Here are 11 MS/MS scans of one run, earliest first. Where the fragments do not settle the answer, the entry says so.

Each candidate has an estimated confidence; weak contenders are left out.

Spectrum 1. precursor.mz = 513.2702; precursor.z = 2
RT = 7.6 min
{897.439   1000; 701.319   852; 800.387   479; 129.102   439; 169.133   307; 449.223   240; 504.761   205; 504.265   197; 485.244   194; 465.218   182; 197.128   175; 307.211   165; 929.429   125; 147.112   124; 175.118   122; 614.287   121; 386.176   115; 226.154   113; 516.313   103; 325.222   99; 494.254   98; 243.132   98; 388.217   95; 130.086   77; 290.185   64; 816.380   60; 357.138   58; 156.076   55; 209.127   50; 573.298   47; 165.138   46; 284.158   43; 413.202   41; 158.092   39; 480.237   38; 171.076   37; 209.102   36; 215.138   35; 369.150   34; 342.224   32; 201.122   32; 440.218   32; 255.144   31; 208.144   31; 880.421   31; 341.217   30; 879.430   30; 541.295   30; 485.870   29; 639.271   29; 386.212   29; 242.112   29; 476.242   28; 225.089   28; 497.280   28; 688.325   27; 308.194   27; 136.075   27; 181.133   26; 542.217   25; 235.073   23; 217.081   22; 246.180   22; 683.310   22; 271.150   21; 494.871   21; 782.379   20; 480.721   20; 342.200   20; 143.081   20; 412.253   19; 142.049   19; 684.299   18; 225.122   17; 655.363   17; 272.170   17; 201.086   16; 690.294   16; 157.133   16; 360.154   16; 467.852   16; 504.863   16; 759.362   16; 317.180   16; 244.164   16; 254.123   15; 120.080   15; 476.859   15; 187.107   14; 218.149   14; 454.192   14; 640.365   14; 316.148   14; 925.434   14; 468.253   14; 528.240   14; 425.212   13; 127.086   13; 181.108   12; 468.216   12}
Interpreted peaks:
| m/z | ion |
|---|---|
| 175.118 | y1 |
| 386.176 | y4 |
| 485.244 | y5 |
| 614.287 | y6 |
| 701.319 | y7 |
| 800.387 | y8 |
| 897.439 | y9 |
| 449.223 | y9 2+ |
| 226.154 | b2 |
| 325.222 | b3 |
| 412.253 | b4 |
| 541.295 | b5 |
| 271.150 | b5 2+ |
| 640.365 | b6 |
| 158.092 | y1-NH3 |
| 369.150 | y4-NH3 |
| 468.216 | y5-NH3 |
| 683.310 | y7-H2O |
| 782.379 | y8-H2O |
| 879.430 | y9-H2O |
| 440.218 | y9-H2O 2+ |
| 208.144 | b2-H2O |
| 209.127 | b2-NH3 |
| 307.211 | b3-H2O |
| 308.194 | b3-NH3 |
| 504.265 | precursor-H2O 2+ |
| 504.761 | precursor-NH3 2+ |
| 169.133 | int PV-CO |
| 187.107 | int VS |
| 197.128 | int PV |
| 217.081 | int SE |
| 284.158 | int PVS |
| 316.148 | int VSE |
| 413.202 | int PVSE |
Potential peptides:
1. KPVSEVGD[-18.0106]GR	probable

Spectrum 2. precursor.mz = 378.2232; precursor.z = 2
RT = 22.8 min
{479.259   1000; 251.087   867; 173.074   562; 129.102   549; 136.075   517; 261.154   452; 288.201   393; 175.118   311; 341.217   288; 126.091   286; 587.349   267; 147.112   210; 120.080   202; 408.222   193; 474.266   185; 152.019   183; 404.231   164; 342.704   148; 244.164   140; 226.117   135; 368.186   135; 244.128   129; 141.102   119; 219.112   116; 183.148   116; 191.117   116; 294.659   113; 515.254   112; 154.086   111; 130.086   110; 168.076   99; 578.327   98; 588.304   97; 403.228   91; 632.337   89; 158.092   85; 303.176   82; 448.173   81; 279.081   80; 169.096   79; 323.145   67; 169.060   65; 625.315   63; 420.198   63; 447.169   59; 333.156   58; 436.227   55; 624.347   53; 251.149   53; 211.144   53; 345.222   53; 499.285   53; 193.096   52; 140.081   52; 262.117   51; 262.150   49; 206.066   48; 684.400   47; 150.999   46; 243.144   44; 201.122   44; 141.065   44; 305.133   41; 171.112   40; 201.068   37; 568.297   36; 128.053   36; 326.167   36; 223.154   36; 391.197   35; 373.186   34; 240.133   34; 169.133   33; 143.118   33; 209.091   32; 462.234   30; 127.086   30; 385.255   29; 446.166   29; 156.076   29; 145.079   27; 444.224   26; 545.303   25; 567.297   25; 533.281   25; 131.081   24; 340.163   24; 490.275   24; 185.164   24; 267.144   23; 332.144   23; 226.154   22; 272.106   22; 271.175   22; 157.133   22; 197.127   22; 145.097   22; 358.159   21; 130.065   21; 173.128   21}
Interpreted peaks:
| m/z | ion |
|---|---|
| 175.118 | y1 |
| 587.349 | y5 |
| 684.400 | y6 |
| 342.704 | y6 2+ |
| 169.096 | b2 |
| 226.117 | b3 |
| 158.092 | y1-NH3 |
| 141.102 | a2 |
Potential peptides:
1. APGIIER	uncertain

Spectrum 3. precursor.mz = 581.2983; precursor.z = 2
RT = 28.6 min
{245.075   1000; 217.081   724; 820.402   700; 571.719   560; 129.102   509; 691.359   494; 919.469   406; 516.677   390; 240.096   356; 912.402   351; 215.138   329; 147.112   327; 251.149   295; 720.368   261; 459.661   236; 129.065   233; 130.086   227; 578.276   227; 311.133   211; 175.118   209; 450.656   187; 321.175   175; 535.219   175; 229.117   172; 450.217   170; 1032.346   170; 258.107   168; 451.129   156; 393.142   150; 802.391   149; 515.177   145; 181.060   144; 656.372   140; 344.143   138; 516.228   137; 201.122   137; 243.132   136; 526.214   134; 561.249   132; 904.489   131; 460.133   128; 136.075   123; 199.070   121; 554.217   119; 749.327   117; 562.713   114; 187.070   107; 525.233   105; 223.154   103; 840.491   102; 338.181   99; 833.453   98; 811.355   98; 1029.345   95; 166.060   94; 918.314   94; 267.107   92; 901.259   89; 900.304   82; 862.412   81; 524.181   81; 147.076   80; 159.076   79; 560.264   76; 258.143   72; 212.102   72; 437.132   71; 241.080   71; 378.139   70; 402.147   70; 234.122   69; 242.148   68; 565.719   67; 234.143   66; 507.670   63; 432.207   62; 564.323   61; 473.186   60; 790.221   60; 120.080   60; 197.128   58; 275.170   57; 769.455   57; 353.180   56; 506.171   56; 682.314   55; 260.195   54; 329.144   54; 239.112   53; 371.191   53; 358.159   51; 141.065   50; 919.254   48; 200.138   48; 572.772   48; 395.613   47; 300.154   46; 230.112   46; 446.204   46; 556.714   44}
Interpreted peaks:
| m/z | ion |
|---|---|
| 147.112 | y1 |
| 275.170 | y2 |
| 720.368 | y6 |
| 833.453 | y7 |
| 904.489 | y8 |
| 258.107 | b2 |
| 329.144 | b3 |
| 129.102 | y1-H2O |
| 130.086 | y1-NH3 |
| 258.143 | y2-NH3 |
| 656.372 | y6-CH4SO |
| 769.455 | y7-CH4SO |
| 840.491 | y8-CH4SO |
| 240.096 | b2-H2O |
| 241.080 | b2-NH3 |
| 311.133 | b3-H2O |
| 230.112 | a2 |
Potential peptides:
1. EQALGM[+15.9949]QLQK	favoured

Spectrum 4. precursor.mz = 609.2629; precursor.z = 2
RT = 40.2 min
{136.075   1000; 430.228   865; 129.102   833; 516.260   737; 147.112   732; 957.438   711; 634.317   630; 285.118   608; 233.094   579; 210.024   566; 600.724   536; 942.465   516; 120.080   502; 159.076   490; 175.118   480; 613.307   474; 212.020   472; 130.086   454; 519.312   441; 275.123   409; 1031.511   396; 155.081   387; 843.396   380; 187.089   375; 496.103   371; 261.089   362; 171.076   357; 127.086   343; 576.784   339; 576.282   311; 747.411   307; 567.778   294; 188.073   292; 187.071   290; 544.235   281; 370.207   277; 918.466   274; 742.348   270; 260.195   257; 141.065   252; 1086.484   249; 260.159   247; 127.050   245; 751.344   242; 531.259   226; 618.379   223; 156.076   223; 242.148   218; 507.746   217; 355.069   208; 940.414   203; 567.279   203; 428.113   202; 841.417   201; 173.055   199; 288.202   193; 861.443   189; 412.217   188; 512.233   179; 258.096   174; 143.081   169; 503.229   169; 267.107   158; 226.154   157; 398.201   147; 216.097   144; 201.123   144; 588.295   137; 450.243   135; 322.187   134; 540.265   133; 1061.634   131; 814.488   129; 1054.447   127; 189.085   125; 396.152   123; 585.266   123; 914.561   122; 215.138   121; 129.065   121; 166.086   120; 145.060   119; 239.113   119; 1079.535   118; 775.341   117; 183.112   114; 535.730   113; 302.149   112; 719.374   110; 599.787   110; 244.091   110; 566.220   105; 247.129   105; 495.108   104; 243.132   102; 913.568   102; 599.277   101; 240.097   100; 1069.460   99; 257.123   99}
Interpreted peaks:
| m/z | ion |
|---|---|
| 175.118 | y1 |
| 322.187 | y2 |
| 450.243 | y3 |
| 613.307 | y4 |
| 742.348 | y5 |
| 843.396 | y6 |
| 957.438 | y7 |
| 1086.484 | y8 |
| 261.089 | b2 |
| 940.414 | y7-NH3 |
| 1069.460 | y8-NH3 |
| 233.094 | a2 |
| 120.080 | F immonium |
| 136.075 | Y immonium |
Potential peptides:
1. MENTEYQFR	secure

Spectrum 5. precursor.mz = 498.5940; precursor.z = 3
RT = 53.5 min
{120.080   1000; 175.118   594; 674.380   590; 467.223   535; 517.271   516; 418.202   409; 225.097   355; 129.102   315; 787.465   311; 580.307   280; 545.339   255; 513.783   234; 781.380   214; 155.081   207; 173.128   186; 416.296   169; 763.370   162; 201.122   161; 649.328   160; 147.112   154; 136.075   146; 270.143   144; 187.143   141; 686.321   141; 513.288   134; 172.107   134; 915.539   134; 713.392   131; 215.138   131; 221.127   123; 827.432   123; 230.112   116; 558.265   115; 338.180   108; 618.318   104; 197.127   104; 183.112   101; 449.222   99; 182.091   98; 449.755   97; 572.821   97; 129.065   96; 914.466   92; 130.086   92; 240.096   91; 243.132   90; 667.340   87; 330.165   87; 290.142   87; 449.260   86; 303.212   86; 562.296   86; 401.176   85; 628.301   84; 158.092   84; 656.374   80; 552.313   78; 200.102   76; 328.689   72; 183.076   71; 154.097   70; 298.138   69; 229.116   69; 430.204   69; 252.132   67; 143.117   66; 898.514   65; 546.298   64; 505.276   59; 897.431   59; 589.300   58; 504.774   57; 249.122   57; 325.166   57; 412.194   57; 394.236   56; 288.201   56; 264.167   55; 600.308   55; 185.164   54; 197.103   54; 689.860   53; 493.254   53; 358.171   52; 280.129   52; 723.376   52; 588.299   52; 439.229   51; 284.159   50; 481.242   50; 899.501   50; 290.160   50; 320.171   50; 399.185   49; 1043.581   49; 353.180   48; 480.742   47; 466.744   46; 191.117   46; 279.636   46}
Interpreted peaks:
| m/z | ion |
|---|---|
| 175.118 | y1 |
| 290.142 | y2 |
| 418.202 | y3 |
| 517.271 | y4 |
| 600.308 | y5 |
| 713.392 | y6 |
| 827.432 | y7 |
| 914.466 | y8 |
| 225.097 | b2 |
| 338.180 | b3 |
| 467.223 | b4 |
| 580.307 | b5 |
| 667.340 | b6 |
| 781.380 | b7 |
| 158.092 | y1-NH3 |
| 401.176 | y3-NH3 |
| 897.431 | y8-NH3 |
| 505.276 | y9-H2O 2+ |
| 320.171 | b3-H2O |
| 562.296 | b5-H2O |
| 649.328 | b6-H2O |
| 325.166 | b6-H2O 2+ |
| 763.370 | b7-H2O |
| 480.742 | b9-NH3 2+ |
| 197.103 | a2 |
| 439.229 | a4 |
| 552.313 | a5 |
| 330.165 | int SLE |
| 481.242 | b9-NH3 2+ iso1 |
Potential peptides:
1. HSLELSNLT[-18.0106]VQDR	favoured

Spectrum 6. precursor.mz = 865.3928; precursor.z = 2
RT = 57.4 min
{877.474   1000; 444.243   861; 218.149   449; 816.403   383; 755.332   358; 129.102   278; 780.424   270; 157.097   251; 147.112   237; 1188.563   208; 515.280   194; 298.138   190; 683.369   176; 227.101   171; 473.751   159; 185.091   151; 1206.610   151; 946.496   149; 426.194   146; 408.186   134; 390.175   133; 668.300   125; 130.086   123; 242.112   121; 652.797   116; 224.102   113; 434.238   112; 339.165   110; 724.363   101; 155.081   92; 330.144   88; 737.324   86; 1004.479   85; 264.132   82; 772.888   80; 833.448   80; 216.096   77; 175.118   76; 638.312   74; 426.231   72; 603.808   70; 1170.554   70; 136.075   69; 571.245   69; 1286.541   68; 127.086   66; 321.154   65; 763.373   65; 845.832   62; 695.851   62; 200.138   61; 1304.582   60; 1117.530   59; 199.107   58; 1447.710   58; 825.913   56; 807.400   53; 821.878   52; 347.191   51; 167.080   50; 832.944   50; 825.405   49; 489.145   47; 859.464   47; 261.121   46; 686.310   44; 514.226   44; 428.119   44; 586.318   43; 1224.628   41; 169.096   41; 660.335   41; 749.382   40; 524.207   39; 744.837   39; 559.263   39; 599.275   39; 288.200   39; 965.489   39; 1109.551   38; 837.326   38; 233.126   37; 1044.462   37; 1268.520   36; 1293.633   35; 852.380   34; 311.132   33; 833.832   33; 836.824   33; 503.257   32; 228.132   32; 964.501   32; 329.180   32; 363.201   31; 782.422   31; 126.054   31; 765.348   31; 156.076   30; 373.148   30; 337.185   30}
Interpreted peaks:
| m/z | ion |
|---|---|
| 147.112 | y1 |
| 218.149 | y2 |
| 347.191 | y3 |
| 444.243 | y4 |
| 515.280 | y5 |
| 586.318 | y6 |
| 683.369 | y7 |
| 780.424 | y8 |
| 877.474 | y9 |
| 1044.462 | y10 |
| 1304.582 | y12 |
| 652.797 | y12 2+ |
| 744.837 | y14 2+ |
| 821.878 | y16 2+ |
| 185.091 | b2 |
| 242.112 | b3 |
| 339.165 | b4 |
| 426.194 | b5 |
| 686.310 | b7 |
| 1286.541 | b13 |
| 129.102 | y1-H2O |
| 130.086 | y1-NH3 |
| 200.138 | y2-H2O |
| 329.180 | y3-H2O |
| 426.231 | y4-H2O |
| 859.464 | y9-H2O |
| 946.496 | y10-H3PO4 |
| 473.751 | y10-H3PO4 2+ |
| 514.226 | y10-NH3 2+ |
| 1109.551 | y11-H3PO4 |
| 1206.610 | y12-H3PO4 |
| 603.808 | y12-H3PO4 2+ |
| 1293.633 | y13-H3PO4 |
| 695.851 | y14-H3PO4 2+ |
| 1447.710 | y15-H3PO4 |
| 724.363 | y15-H3PO4 2+ |
| 772.888 | y16-H3PO4 2+ |
| 167.080 | b2-H2O |
| 224.102 | b3-H2O |
| 321.154 | b4-H2O |
| 408.186 | b5-H2O |
| 668.300 | b7-H2O |
| 755.332 | b8-H3PO4 |
| 852.380 | b9-H3PO4 |
| 1117.530 | b12-H3PO4 |
| 1188.563 | b13-H3PO4 |
| 1268.520 | b13-H2O |
| 157.097 | a2 |
| 816.403 | precursor-H3PO4 2+ |
| 127.086 | int PG-CO |
| 155.081 | int PG |
| 169.096 | int PA |
| 199.107 | int PE-CO |
| 227.101 | int PE |
| 233.126 | int PY-CO |
| 261.121 | int PY |
| 298.138 | int APE |
| 337.185 | int PPAA |
| 363.201 | int PPPA |
| 428.119 | int PYS[+79.9663] |
| 434.238 | int PPPAA |
| 599.275 | int PGPSPY |
| 136.075 | Y immonium |
Potential peptides:
1. SPGPSPYS[+79.9663]PPPAAPEAK	secure

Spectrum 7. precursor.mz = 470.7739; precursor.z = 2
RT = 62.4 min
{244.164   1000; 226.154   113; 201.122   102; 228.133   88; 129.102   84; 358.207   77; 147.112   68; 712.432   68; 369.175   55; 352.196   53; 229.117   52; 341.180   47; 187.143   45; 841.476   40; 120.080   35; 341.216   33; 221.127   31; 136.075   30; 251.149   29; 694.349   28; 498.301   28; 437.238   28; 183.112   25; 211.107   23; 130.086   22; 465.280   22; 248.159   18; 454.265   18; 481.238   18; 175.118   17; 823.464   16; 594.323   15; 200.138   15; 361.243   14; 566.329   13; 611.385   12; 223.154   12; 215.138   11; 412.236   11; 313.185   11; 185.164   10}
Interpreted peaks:
| m/z | ion |
|---|---|
| 147.112 | y1 |
| 248.159 | y2 |
| 361.243 | y3 |
| 498.301 | y4 |
| 611.385 | y5 |
| 712.432 | y6 |
| 841.476 | y7 |
| 229.117 | b2 |
| 129.102 | y1-H2O |
| 130.086 | y1-NH3 |
| 823.464 | y7-H2O |
| 412.236 | y7-H2O 2+ |
| 211.107 | b2-H2O |
| 201.122 | a2 |
Potential peptides:
1. VETLHITK	secure

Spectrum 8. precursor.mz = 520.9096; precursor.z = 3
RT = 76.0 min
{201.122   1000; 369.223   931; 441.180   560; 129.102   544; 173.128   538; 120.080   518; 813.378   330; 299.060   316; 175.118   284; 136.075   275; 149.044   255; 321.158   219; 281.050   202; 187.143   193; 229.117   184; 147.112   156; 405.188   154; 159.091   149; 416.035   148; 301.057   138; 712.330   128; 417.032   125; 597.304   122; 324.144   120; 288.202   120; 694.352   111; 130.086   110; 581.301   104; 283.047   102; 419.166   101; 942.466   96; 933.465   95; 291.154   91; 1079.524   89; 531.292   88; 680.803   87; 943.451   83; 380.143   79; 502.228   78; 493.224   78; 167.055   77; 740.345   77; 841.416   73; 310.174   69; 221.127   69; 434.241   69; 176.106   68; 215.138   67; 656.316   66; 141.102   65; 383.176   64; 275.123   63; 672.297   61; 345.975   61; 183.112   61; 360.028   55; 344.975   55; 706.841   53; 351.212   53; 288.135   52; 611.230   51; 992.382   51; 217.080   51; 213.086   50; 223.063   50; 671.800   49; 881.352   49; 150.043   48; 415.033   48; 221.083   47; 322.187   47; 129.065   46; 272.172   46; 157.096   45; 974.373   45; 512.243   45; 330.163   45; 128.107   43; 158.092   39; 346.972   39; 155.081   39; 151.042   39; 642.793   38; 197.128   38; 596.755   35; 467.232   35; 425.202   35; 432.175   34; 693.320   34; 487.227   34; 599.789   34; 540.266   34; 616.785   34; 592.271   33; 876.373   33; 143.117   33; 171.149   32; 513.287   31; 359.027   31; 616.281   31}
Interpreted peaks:
| m/z | ion |
|---|---|
| 175.118 | y1 |
| 272.172 | y2 |
| 369.223 | y3 |
| 581.301 | y5 |
| 291.154 | y5 2+ |
| 502.228 | y9 2+ |
| 616.281 | y11 2+ |
| 680.803 | y12 2+ |
| 487.227 | y13 3+ |
| 201.122 | b2 |
| 330.163 | b3 |
| 881.352 | b8 |
| 158.092 | y1-NH3 |
| 351.212 | y3-H2O |
| 493.224 | y9-H2O 2+ |
| 671.800 | y12-H2O 2+ |
| 672.297 | y12-NH3 2+ |
| 183.112 | b2-H2O |
| 540.266 | b5-H2O |
| 173.128 | a2 |
| 616.785 | y11 2+ iso1 |
Potential peptides:
1. TVELDVADVPDPPR plus a calcium ion in place of two protons (+37.947 Da), site not determined	probable

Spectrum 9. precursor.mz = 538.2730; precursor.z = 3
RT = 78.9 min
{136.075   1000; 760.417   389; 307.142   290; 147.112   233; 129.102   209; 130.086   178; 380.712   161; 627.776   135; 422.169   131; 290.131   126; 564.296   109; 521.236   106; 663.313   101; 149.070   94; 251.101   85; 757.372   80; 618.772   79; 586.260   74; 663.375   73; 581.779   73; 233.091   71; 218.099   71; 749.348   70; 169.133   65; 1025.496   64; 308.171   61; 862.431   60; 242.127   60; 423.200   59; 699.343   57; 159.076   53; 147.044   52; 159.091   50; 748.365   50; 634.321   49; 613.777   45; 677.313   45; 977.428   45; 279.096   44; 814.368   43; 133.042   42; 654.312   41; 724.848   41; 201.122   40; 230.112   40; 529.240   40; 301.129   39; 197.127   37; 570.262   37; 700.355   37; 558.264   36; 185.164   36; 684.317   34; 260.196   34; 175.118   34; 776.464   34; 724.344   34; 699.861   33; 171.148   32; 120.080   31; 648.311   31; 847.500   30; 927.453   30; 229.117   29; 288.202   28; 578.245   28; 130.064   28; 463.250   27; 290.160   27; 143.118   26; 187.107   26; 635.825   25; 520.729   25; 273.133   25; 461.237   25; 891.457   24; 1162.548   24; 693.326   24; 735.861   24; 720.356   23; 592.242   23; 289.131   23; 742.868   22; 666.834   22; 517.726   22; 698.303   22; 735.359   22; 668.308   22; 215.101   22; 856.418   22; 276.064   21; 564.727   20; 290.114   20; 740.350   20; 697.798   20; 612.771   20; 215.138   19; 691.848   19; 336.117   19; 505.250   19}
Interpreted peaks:
| m/z | ion |
|---|---|
| 147.112 | y1 |
| 260.196 | y2 |
| 635.825 | y12 2+ |
| 699.861 | y13 2+ |
| 757.372 | y14 2+ |
| 505.250 | y14 3+ |
| 215.101 | b2 |
| 129.102 | y1-H2O |
| 130.086 | y1-NH3 |
| 215.138 | y4-NH3 2+ |
| 748.365 | y14-H2O 2+ |
| 187.107 | a2 |
Potential peptides:
1. VDQSILTGESVSVIK plus a calcium ion in place of two protons (+37.947 Da), site not determined	uncertain
2. DSQRYVLTSQKC[+57.0215]K	outside chance
The fragments do not clearly separate these candidates.

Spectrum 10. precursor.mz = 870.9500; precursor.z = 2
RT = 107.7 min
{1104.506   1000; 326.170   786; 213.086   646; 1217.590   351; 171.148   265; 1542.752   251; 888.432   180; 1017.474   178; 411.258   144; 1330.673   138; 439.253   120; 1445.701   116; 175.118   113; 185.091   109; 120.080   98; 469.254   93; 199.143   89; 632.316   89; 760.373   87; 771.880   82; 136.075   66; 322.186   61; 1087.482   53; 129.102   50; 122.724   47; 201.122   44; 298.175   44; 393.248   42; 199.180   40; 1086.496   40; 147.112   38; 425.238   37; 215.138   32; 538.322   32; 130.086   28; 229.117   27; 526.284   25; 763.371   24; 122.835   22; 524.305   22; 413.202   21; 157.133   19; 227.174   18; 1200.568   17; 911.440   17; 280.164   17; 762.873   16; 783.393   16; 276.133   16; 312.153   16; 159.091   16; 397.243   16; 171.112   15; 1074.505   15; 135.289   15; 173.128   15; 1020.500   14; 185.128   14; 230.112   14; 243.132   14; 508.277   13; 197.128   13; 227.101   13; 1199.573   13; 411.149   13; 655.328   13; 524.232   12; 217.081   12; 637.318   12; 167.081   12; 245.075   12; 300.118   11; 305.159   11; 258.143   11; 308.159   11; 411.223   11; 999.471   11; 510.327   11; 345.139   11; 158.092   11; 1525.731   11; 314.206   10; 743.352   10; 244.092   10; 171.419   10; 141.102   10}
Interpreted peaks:
| m/z | ion |
|---|---|
| 175.118 | y1 |
| 322.186 | y2 |
| 469.254 | y3 |
| 632.316 | y4 |
| 760.373 | y5 |
| 888.432 | y6 |
| 1017.474 | y7 |
| 1104.506 | y8 |
| 1217.590 | y9 |
| 1330.673 | y10 |
| 1445.701 | y11 |
| 1542.752 | y12 |
| 771.880 | y12 2+ |
| 199.143 | b2 |
| 411.223 | b4 |
| 524.305 | b5 |
| 158.092 | y1-NH3 |
| 305.159 | y2-NH3 |
| 743.352 | y5-NH3 |
| 999.471 | y7-H2O |
| 1086.496 | y8-H2O |
| 1087.482 | y8-NH3 |
| 1199.573 | y9-H2O |
| 1200.568 | y9-NH3 |
| 1525.731 | y12-NH3 |
| 762.873 | y12-H2O 2+ |
| 763.371 | y12-NH3 2+ |
| 171.148 | a2 |
| 173.128 | int IS-CO |
| 185.091 | int PD-CO |
| 197.128 | int VP |
| 199.180 | int LI-CO |
| 201.122 | int IS |
| 213.086 | int PD |
| 217.081 | int SE |
| 227.174 | int LI |
| 229.117 | int DL |
| 312.153 | int VPD |
| 314.206 | int LIS |
| 326.170 | int PDL |
| 345.139 | int SEQ |
| 425.238 | int VPDL |
| 439.253 | int PDLI |
| 526.284 | int PDLIS |
| 655.328 | int PDLISE |
| 120.080 | F immonium |
| 136.075 | Y immonium |
Potential peptides:
1. VVPDLISEQQYFFR	secure

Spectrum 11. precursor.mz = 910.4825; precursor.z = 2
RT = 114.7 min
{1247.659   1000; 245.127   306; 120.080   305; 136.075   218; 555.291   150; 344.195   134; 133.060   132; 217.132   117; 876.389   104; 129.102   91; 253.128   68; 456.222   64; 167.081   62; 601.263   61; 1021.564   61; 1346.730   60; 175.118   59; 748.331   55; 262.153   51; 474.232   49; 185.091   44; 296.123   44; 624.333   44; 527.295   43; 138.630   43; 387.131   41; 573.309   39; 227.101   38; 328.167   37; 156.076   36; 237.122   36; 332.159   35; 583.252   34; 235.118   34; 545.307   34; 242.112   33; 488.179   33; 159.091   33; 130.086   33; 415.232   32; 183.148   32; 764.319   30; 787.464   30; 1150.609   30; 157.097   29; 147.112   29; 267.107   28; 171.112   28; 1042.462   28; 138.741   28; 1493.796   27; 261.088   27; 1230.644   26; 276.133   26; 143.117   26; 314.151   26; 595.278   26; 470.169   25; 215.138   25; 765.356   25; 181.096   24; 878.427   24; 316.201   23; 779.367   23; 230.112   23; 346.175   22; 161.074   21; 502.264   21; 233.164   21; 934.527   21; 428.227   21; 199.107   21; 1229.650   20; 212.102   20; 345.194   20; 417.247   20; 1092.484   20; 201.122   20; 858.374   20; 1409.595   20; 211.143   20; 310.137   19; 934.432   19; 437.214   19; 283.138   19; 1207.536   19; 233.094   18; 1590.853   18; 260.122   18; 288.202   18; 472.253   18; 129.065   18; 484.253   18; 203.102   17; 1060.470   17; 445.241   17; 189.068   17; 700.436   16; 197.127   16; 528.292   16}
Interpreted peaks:
| m/z | ion |
|---|---|
| 175.118 | y1 |
| 288.202 | y2 |
| 700.436 | y6 |
| 787.464 | y7 |
| 934.527 | y8 |
| 1021.564 | y9 |
| 1150.609 | y10 |
| 1247.659 | y11 |
| 624.333 | y11 2+ |
| 1346.730 | y12 |
| 1493.796 | y13 |
| 1590.853 | y14 |
| 129.065 | b2 |
| 230.112 | b3 |
| 474.232 | b5 |
| 1229.650 | y11-H2O |
| 1230.644 | y11-NH3 |
| 212.102 | b3-H2O |
| 456.222 | b5-H2O |
| 555.291 | b6-H2O |
| 143.117 | int GL-CO |
| 171.112 | int GL |
| 181.096 | int TP-H2O |
| 197.127 | int VP |
| 199.107 | int TP |
| 217.132 | int PF-CO |
| 227.101 | int PE |
| 245.127 | int PF |
| 328.167 | int TPF-H2O |
| 344.195 | int PFV |
| 346.175 | int TPF |
| 445.241 | int TPFV |
| 120.080 | F immonium |
Potential peptides:
1. AGTPFVPESFSGLELLR	secure

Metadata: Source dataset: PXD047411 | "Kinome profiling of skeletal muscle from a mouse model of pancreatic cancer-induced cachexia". The sample was sourced from Mus musculus. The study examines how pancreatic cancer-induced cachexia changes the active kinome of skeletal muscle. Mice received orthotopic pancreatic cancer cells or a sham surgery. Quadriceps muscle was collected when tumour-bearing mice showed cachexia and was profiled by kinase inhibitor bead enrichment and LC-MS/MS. Sample details: strain: C57BL/6J; material: quadriceps muscle; extract: multiplexed kinase inhibitor bead enrichment. Enzyme used for proteolysis: trypsin. Mass spectrometer Q Exactive HF, fragmentation HCD.